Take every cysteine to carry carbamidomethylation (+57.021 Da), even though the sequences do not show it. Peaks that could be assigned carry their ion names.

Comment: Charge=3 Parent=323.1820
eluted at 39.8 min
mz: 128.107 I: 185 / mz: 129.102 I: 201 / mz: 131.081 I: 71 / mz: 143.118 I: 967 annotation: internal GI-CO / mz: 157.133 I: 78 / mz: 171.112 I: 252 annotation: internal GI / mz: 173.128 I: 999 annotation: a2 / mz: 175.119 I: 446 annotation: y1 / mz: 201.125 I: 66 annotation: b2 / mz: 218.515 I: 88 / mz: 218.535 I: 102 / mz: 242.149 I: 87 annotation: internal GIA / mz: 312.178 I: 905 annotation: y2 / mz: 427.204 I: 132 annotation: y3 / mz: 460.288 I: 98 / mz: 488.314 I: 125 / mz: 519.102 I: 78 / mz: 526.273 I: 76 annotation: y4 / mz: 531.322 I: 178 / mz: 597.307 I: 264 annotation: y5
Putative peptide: TVGIAVDHR
Reliability: secure, 99%
Alternatives: none in contention
Modified residues: none; Molecular formula: C41H70N14O13; Calculated monoisotopic mass: 966.5247 Da; Error: -0.5 ppm; Matched intensity: 78%; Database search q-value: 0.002; Protein match: 60S ribosomal protein L13 (KXV57_006137, A0A229Y3W9); Location: 92-100; Species: Aspergillus fumigatus; Measured neutral mass: 966.524 Da; Stretches of unproven order: T1-V2, G3-I4

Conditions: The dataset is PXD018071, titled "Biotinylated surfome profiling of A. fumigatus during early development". Organism(s): Aspergillus fumigatus CEA10. Experimental condition: strain: CEA10; extract: SDS buffer extract. The sample was digested using trypsin. Instrument of acquisition: Q Exactive HF.